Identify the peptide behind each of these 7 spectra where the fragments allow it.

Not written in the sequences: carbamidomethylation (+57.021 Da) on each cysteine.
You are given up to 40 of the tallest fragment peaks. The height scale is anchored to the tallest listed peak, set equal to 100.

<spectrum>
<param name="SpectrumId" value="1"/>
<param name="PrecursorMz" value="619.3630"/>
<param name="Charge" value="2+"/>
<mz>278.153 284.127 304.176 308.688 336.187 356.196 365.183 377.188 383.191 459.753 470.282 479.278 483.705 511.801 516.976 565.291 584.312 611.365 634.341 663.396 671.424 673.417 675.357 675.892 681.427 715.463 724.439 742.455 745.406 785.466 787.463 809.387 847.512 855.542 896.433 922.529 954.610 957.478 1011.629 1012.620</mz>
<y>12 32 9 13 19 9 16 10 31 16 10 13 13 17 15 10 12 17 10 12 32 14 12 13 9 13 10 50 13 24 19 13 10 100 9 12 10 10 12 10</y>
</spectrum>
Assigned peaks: y7 742.455 | y8 +L 855.542 | b4 383.191 | y7-H2O 724.439 | b4-H2O 365.183
Peptide call: LDGPLPSGVRVK
Reliability: 45%

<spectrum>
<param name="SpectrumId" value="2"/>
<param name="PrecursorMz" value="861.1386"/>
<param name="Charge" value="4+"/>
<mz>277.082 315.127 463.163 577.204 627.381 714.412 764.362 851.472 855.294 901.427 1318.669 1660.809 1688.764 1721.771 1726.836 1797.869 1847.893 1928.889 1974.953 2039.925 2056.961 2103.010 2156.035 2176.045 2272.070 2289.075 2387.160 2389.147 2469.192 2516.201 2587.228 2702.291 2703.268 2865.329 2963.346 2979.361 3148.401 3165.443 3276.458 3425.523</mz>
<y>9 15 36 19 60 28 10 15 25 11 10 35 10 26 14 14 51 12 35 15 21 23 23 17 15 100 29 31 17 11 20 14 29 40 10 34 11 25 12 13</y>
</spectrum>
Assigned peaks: none made
Peptide call: no confident match

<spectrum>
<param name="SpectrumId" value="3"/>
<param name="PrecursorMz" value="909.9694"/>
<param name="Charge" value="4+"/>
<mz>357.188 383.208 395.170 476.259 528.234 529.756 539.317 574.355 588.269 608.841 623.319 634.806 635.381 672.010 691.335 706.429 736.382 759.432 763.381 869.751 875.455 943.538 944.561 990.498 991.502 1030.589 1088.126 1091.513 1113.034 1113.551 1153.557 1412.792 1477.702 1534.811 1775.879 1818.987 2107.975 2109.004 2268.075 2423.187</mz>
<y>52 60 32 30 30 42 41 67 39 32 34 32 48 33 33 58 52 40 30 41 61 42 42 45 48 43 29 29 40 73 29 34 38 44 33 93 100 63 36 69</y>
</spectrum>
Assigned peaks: none made
Peptide call: not identified

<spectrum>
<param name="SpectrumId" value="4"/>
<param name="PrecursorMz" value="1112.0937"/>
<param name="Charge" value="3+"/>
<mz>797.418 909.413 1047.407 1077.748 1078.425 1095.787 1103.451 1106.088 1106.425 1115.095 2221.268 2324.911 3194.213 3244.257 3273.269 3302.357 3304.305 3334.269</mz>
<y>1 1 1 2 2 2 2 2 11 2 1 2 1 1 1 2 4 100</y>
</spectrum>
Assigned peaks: none made
Peptide call: unassigned

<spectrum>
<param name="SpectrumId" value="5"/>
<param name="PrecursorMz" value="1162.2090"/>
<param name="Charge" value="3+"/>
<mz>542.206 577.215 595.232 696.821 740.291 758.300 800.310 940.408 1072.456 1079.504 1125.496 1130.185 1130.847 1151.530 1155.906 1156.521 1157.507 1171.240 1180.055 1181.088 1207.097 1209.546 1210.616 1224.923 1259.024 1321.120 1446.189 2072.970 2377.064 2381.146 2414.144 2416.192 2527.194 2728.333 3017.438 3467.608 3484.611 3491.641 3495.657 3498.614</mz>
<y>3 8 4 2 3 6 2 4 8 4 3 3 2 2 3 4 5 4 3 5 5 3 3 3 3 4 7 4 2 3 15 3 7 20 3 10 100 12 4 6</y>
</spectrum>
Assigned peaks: y22++ 1207.097 | y23 +N 2527.194 | b5 595.232 | b6 +Y 758.300 | b9 +SIN 1072.456 | b5-H2O 577.215 | b6-H2O 740.291 | b8-H2O 940.408 | prec-NH3+++ 1156.521 | prec 3484.611
Peptide call: SYESQYSINPELATLSYFHPTEGVSDTSFSK
Reliability: 60%

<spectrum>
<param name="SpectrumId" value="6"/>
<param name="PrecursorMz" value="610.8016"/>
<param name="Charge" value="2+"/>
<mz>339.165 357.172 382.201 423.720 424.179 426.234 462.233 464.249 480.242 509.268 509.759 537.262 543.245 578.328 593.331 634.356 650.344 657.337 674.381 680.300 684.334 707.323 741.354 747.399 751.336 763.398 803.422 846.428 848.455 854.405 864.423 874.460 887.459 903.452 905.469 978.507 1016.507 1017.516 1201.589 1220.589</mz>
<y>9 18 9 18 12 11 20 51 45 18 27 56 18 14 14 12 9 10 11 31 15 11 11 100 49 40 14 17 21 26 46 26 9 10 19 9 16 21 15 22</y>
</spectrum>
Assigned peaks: none made
Peptide call: unassigned

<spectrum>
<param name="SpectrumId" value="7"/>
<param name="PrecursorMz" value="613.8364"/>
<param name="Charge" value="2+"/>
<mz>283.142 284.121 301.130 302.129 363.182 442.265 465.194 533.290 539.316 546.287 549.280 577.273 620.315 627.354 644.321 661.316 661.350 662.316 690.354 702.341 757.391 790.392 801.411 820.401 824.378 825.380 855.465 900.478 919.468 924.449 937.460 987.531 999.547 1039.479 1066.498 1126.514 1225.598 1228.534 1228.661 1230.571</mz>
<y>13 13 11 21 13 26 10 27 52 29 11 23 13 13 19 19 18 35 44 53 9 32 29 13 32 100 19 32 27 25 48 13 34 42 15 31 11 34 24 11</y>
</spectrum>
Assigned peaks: none made
Peptide call: no peptide assigned

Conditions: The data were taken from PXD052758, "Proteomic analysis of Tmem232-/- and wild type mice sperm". organism=Mus musculus. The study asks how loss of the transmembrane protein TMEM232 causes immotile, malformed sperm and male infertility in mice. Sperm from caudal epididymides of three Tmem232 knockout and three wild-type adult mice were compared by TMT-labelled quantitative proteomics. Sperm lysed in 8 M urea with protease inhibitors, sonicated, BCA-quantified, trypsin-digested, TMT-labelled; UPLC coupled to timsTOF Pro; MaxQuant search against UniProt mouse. The enzyme used for digestion was trypsin. Tandem mass spectra were obtained on timsTOF Pro. Multiply charged fragments may be listed at their singly charged m/z, since the data were charge-deconvoluted.